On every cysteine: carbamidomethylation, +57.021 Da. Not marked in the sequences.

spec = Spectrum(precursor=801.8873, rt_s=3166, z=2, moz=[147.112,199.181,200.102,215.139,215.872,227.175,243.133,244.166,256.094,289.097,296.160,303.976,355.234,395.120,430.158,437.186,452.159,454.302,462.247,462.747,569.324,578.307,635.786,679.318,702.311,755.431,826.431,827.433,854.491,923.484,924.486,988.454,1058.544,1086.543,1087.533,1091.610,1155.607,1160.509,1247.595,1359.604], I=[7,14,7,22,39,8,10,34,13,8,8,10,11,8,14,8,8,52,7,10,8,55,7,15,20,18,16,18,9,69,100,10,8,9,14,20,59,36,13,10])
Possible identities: {"GSESSPGM[+15.9949]VSVDPLPK": "99%"}
Modifications: oxidation on M8 | Theoretical neutral mass: 1601.7607 Da | Matched intensity: 38% | Cleavages seen: 8 of 15 | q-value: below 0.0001 | Taxon: Bos taurus | Order not shown by the fragments: G1-S5, G7-M8, S10-V11, P13-L14
Fragment ions: y11+ = 1155.607 | y11++ = 578.307 | y4+ = 454.302 | y2+ = 244.166 | y11-CH4SO+ = 1091.610 | y7+ = 755.431 | b5-H2O+ = 430.158 | b3-H2O+ = 256.094 | b14+ = 1359.604 | y8+ = 854.491 | y10+ = 1058.544 | y5+ = 569.324 | y1+ = 147.112
Apparently also in the isolation window: LLQCYPPPEDAAVK/2 at m/z 800.91, with b2+ = 227.175 | b3+ = 355.234 | y8+ = 826.431 | y9+ = 923.484 | y10+ = 1086.543

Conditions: The sample is from Bos taurus. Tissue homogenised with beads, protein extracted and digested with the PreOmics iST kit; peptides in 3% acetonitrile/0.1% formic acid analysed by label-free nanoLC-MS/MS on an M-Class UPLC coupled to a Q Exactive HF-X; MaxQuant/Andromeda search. Experimental condition: material: hypothalamic arcuate nucleus. Digest: trypsin. The peptide ions were fragmented by HCD.